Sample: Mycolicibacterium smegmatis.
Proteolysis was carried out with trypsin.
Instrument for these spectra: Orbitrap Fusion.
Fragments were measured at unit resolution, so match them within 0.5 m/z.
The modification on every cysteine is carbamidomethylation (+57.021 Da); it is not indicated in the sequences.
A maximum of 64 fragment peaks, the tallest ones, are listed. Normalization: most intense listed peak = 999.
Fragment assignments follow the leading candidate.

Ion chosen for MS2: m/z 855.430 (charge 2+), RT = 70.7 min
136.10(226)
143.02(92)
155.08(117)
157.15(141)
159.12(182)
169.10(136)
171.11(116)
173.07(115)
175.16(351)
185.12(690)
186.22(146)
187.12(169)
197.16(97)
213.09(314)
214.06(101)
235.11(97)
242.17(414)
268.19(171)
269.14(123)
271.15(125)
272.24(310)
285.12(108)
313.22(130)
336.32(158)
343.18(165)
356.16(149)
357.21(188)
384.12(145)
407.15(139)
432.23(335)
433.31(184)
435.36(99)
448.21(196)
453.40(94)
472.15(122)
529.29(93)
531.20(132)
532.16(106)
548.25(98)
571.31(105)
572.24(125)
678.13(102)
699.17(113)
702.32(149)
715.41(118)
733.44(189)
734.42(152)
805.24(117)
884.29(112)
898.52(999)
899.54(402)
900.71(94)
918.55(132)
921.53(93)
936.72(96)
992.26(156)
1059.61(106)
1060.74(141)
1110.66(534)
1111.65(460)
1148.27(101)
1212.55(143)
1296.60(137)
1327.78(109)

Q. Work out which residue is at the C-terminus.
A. That is arginine (R).

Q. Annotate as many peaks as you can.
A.
175.16: y1 +R
272.24: y2 +P
571.31: y5 +GEI
702.32: y6 +M
898.52: y8 +PV
1110.66: y10 +PD
242.17: b3 +AGI
313.22: b4 +A
384.12: b5 +A
157.15: y1-H2O
899.54: y8 isotope
1111.65: y10 isotope

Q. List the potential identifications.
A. AGIAADTPDPVMGEIPR
Probability: 0.99

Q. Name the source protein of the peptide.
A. Amidohydrolase family protein (MSMEG_0445, A0QPM0), residues 160 to 176.

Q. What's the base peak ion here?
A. That's y8 at m/z 898.52, in other words the last 8 residues (PVMGEIPR), charge 1+.